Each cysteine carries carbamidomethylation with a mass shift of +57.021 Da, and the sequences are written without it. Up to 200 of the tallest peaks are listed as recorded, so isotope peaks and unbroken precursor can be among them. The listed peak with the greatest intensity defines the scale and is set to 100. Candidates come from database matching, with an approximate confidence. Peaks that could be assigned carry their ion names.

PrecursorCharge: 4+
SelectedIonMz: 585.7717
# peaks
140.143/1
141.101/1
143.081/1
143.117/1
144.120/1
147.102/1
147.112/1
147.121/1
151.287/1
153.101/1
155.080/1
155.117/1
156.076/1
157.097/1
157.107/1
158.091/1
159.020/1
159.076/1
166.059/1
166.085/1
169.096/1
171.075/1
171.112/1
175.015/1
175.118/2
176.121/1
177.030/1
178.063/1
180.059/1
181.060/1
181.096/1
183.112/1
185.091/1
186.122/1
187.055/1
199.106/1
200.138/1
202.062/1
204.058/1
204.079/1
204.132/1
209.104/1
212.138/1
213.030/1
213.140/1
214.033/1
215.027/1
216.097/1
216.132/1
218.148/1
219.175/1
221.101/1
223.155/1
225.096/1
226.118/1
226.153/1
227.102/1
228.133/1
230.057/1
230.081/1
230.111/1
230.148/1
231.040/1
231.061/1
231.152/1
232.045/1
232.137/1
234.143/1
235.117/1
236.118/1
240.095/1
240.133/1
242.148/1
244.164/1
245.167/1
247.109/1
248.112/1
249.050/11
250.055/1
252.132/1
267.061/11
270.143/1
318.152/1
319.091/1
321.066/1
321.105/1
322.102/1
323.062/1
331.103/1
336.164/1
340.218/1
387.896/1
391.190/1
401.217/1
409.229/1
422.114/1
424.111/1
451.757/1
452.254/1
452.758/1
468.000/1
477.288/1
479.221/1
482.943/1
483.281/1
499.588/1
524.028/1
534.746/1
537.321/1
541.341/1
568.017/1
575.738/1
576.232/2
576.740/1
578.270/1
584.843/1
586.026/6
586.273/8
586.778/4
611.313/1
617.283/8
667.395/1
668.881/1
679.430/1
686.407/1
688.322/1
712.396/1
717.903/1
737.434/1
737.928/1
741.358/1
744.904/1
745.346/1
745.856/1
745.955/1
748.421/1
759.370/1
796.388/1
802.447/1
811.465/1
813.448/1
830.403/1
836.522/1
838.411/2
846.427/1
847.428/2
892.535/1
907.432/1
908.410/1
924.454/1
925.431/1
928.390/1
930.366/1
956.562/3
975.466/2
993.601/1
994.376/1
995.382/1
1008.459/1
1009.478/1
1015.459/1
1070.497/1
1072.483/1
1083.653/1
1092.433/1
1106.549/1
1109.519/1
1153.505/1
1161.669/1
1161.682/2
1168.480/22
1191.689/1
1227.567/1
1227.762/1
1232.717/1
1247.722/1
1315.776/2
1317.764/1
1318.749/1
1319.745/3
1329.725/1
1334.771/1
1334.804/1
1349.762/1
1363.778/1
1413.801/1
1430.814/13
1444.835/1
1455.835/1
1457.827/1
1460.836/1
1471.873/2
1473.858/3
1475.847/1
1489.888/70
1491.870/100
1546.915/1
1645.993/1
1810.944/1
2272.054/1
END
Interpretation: none found
Observed mass: 2339.058 Da

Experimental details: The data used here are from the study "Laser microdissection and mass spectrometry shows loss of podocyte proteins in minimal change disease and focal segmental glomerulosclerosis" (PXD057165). Material from Homo sapiens was analysed. Digestion of the proteins employed trypsin. Instrument of acquisition: Q Exactive.